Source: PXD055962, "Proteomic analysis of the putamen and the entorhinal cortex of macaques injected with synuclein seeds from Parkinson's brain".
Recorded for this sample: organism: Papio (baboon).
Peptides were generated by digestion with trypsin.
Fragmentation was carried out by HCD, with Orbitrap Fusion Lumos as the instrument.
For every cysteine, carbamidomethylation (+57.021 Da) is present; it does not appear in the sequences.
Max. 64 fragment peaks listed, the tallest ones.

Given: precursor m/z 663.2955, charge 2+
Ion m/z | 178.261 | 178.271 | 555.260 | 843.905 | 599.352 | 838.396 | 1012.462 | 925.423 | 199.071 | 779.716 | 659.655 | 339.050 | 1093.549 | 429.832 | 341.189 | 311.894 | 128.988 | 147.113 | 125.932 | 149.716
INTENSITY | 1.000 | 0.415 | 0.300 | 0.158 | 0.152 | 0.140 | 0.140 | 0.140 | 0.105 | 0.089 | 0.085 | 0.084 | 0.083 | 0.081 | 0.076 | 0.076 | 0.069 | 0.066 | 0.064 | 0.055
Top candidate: ESPSSTESSTWK
Estimated probability: 0.90
Modifications: none | Theoretical neutral mass: 1324.5783 Da | Error: -1.4 ppm | Bond coverage: 5 of 11 | Order not shown by the fragments: E1-S2, T6-W11
Assignments: 147.11 (y1); 838.40 (y7); 925.42 (y8); 1012.46 (y9); 555.26 (y10^2); 199.07 (b2-18)